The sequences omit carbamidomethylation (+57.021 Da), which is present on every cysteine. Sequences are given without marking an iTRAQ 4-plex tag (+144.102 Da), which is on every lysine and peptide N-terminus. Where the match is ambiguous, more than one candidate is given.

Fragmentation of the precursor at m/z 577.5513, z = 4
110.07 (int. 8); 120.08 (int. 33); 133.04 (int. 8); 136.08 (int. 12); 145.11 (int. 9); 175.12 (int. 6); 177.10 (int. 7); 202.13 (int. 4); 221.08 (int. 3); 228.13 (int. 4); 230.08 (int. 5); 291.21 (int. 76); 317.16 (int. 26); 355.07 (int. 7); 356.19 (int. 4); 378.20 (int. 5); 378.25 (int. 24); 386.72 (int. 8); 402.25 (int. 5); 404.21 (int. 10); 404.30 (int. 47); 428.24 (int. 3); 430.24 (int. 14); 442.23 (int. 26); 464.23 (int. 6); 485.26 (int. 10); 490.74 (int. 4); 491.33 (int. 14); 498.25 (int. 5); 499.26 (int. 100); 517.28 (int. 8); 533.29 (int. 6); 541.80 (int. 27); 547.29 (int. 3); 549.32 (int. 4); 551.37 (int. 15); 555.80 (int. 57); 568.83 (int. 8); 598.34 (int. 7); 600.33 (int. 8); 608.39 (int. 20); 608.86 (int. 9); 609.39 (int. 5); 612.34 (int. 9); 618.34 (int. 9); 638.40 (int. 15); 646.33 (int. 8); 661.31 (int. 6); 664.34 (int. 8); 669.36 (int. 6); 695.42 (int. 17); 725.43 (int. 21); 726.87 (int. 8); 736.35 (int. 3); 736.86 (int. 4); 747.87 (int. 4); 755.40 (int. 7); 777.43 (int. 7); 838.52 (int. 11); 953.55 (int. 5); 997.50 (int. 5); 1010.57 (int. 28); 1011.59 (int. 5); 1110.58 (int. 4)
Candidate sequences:
1. GAMITHQNIINDCSGFIK | very high
Precursor mass error: +0.3 ppm
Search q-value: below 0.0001
From protein: Long-chain-fatty-acid--CoA ligase 1 (Acsl1, P41216)
Residues: 286-303
Organism: Mus musculus
Marked peaks:
110.07	imm. H
120.08	imm. F
133.04	imm. C(cam)
145.11	tag ion
202.13	b1
228.13	int(NI)
230.08	int(ND)
291.21	y1
356.19	int(QNI)
378.20	b6(2+)
404.21	b3
404.30	y2
442.23	b7(2+)
490.74	b8-NH3(2+)
499.26	b8(2+)
547.29	b9-NH3(2+)
551.37	y3
555.80	b9(2+)
600.33	b5-H2O
608.39	y4
612.34	b10(2+)
618.34	b5
669.36	b11(2+)
695.42	y5
726.87	b12(2+)
755.40	b6
997.50	b8
1110.58	b9

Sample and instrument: The analysed material came from Mus musculus. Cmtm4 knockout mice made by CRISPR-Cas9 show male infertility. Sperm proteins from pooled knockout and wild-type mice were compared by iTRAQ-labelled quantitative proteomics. Cleavage enzyme: trypsin. Mass spectrometer: Q Exactive.